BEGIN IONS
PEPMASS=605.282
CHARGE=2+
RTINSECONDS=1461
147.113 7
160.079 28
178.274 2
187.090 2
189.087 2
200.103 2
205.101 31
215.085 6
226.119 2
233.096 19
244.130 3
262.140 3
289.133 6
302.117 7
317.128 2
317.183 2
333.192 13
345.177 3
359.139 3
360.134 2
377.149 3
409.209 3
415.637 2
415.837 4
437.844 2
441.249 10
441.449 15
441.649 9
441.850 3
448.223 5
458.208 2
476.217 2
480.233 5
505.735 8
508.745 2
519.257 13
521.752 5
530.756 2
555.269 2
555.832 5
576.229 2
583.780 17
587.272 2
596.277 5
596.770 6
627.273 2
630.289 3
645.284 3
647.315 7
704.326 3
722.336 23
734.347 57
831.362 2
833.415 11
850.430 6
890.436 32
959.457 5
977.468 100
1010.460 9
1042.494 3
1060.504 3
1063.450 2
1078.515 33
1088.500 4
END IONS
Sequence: MTSGVSQGEWK (confidence 99%)
Mods: none | Calculated monoisotopic mass: 1208.5496 Da | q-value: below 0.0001 | Measured neutral mass: 1208.549 Da | Residues the ladder does not order: G8-E9
Explained peaks:
y9 977.47
y6 734.35
y10 1078.52
y8 890.44
a2 205.10
b2 233.10
y2 333.19
y4 519.26
y7 833.42
y5 647.32
b3-H2O 302.12
y1 147.11
parent-NH3++ 596.77
b2-H2O 215.09
y9-H2O++ 480.23
parent-H2O++ 596.28
y9-H2O 959.46
a5 448.22
b4-H2O 359.14
b4 377.15
y5-NH3 630.29
y10-H2O 1060.50
internal-TSGV 345.18
internal-SGV 244.13
b5-H2O 458.21
internal-TS 189.09
b10 1063.45
internal-SGV-H2O 226.12
y10-H2O++ 530.76
b5 476.22

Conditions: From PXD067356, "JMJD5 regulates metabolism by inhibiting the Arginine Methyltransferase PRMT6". Organisms in this study: Homo sapiens and Mus musculus. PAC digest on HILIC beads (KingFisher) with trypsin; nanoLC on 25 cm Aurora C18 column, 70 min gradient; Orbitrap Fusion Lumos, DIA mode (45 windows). Sample conditions: genotype: JMJD5 catalytically dead mutant. The digestion used trypsin. Instrument and fragmentation method: Orbitrap Fusion Lumos, HCD.